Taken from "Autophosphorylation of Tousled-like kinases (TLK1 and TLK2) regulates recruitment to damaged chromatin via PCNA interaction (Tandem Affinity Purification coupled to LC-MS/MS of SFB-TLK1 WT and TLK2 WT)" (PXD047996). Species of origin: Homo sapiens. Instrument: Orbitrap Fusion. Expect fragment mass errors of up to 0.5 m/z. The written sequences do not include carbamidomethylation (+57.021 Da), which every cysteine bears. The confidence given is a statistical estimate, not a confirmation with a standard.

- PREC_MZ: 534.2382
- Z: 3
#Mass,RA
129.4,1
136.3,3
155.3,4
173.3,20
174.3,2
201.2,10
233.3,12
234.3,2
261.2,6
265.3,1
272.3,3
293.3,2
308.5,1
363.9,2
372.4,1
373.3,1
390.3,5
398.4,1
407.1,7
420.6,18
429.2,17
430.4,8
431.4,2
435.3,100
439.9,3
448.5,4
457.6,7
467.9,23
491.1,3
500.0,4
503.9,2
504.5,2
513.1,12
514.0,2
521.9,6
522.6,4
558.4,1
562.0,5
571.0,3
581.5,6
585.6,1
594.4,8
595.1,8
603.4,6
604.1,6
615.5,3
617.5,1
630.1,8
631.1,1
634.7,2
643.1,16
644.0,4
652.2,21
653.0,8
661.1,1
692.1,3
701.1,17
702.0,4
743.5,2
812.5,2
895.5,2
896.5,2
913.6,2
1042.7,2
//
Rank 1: AEPYETS[+79.9663]QGKGTPR - more likely than not; else AEPYET[+79.9663]SQGKGTPR - less likely
Taxon: Homo sapiens | Neutral mass: 1599.693 Da
Identified fragments (best match): b2 = 201.2, y2 = 272.3, b7-H2O²⁺ = 420.6, y11³⁺ = 435.3, y9-H3PO4²⁺ = 457.6, y12³⁺ = 467.9, b9-H2O²⁺ = 513.1, y10-H3PO4²⁺ = 521.9, y10²⁺ = 571.0, y11-H3PO4²⁺ = 603.4, y6 = 615.5, y11²⁺ or y12-H3PO4²⁺ = 652.2, y12²⁺ = 701.1